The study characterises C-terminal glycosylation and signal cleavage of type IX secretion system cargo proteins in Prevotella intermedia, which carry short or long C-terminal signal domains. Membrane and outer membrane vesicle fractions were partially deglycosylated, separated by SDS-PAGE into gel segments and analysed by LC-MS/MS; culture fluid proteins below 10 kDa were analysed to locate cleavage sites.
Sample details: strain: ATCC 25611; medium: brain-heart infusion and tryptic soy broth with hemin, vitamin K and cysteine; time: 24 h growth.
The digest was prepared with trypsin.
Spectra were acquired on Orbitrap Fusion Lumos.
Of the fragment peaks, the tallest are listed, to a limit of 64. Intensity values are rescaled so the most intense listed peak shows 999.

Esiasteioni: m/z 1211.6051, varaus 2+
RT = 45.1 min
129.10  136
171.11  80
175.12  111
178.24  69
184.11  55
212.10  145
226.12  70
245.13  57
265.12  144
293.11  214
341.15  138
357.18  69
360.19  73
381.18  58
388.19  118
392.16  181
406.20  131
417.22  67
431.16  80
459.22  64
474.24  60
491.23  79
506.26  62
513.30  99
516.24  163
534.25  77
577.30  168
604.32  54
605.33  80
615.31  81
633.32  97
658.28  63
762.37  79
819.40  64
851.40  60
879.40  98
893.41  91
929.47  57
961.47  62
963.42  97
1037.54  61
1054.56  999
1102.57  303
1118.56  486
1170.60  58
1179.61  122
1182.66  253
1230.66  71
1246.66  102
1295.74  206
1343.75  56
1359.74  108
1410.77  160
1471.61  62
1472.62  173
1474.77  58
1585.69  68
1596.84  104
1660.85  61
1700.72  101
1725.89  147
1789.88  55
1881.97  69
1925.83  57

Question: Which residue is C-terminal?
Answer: The residue is arginine (R).

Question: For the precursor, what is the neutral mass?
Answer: 2421.196 Da, found by subtracting 1.00728 from the m/z and multiplying the difference by 2.

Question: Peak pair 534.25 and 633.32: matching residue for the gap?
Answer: Difference 99.07, in line with valine (V) (residue mass 99.07).

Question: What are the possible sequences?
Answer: EYLAGVEWDIKPGITVSM[Oxidation]GGQR 99%

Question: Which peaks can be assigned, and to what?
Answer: 175.12 y_1; 265.12 a_2; 293.11 b_2; 357.18 int AGVE; 360.19 y_3; 388.19 b_3-H2O; 406.20 b_3; 417.22 y_4; 431.16 int EWD; 459.22 b_4-H2O; 506.26 a_5; 516.24 b_5-H2O; 534.25 b_5; 605.33 a_6; 615.31 b_6-H2O; 633.32 b_6; 762.37 b_7; 851.40 y_8; 1054.56 y_11-CH4SO; 1118.56 y_11; 1179.61 precursor-CH4SO^2; 1182.66 y_12-CH4SO; 1246.66 y_12; 1295.74 y_13-CH4SO; 1359.74 y_13; 1410.77 y_14-CH4SO; 1474.77 y_14; 1596.84 y_15-CH4SO; 1660.85 y_15; 1725.89 y_16-CH4SO; 1789.88 y_16; 1881.97 y_18-CH4SO